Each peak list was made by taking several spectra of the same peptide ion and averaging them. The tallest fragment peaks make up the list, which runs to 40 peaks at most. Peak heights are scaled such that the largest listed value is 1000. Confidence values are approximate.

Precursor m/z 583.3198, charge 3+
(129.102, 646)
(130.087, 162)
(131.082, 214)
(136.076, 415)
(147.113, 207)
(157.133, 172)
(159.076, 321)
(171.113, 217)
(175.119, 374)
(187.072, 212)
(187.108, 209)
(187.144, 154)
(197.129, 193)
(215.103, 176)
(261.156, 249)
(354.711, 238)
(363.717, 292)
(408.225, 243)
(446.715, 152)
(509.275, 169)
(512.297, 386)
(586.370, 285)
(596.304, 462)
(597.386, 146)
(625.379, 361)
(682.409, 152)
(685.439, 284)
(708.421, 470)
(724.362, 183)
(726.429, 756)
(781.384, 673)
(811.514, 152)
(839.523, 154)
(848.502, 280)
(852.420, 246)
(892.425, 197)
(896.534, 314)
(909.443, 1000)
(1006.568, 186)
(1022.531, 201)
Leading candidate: NRIQLTIGAGQSTFGGK
Conf.: 99%
Elemental formula: C75H126N24O24; Monoisotopic mass: 1746.9377 Da; Intensity explained: 71%; Bond coverage: 12 of 16; Source protein: Multicopper oxidase CueO (cueO, P36649); Protein's organism: Escherichia coli; Residues the ladder does not order: N1-Q4
Fragment annotation:
(129.102, 646) "y1-H2O"
(130.087, 162) "y1-NH3"
(131.082, 214) "y3^2"
(136.076, 415) "n/a"
(147.113, 207) "y1"
(157.133, 172) "n/a"
(159.076, 321) "n/a"
(171.113, 217) "int IG"
(175.119, 374) "n/a"
(187.072, 212) "n/a"
(187.108, 209) "y2-NH3"
(187.144, 154) "n/a"
(197.129, 193) "n/a"
(215.103, 176) "n/a"
(261.156, 249) "y3"
(354.711, 238) "b6-H2O^2"
(363.717, 292) "b6^2"
(408.225, 243) "y4"
(446.715, 152) "y10-NH3^2"
(509.275, 169) "y5"
(512.297, 386) "b4"
(586.370, 285) "n/a"
(596.304, 462) "y6"
(597.386, 146) "a5"
(625.379, 361) "b5"
(682.409, 152) "n/a"
(685.439, 284) "n/a"
(708.421, 470) "b6-H2O"
(724.362, 183) "y7"
(726.429, 756) "b6"
(781.384, 673) "y8"
(811.514, 152) "n/a"
(839.523, 154) "n/a"
(848.502, 280) "n/a"
(852.420, 246) "y9"
(892.425, 197) "y10-NH3"
(896.534, 314) "b8"
(909.443, 1000) "y10"
(1006.568, 186) "n/a"
(1022.531, 201) "y11"

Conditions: The sample was obtained from Escherichia coli. Peptides were fragmented with HCD.